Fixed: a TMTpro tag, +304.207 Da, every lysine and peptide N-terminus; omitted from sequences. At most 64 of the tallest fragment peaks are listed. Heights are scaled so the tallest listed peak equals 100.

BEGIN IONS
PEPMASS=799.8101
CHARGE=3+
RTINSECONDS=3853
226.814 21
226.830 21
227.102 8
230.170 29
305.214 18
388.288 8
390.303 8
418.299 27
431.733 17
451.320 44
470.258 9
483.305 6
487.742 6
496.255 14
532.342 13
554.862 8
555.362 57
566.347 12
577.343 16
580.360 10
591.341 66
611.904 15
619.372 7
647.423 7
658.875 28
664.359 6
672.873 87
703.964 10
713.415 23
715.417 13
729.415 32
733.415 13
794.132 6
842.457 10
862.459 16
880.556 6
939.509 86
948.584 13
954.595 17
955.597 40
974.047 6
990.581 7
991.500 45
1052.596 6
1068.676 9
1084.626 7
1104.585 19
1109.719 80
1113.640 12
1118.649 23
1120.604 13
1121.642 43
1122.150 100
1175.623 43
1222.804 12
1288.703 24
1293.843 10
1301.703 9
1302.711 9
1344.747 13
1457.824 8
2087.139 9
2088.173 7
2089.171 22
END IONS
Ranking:
* INSNEELALPKEK, confident
Modified residues: only the fixed ones | Molecular formula: C88[13C]21H184N20[15N]6O32 | Mass error: -0.5 ppm | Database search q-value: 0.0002 | Measured neutral mass: 2396.408 Da | Order not shown by the fragments: P10-K11
Interpreted peaks: 305.214 cleaved tag; 390.303 a1; 418.299 b1; 451.320 y1; 532.342 b2; 555.362 y4^2; 580.360 y2; 611.904 y5^2; 619.372 b3; 647.423 y6^2; 703.964 y7^2; 733.415 b4; 794.132 p-NH3^3; 862.459 b5; 974.047 b12^2; 991.500 b6; 1104.585 b7; 1109.719 y4; 1175.623 b8; 1222.804 y5; 1288.703 b9; 1293.843 y6
Probable co-eluting peptide: KNNSEYIPEFDK, 3+, precursor 799.45. Ions: 566.347 y2; 713.415 y3; 842.457 y4; 939.509 y5; 1052.596 y6; 1344.747 b6; 1457.824 b7

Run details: The enzyme used for digestion was trypsin. MS used: Orbitrap Fusion Lumos.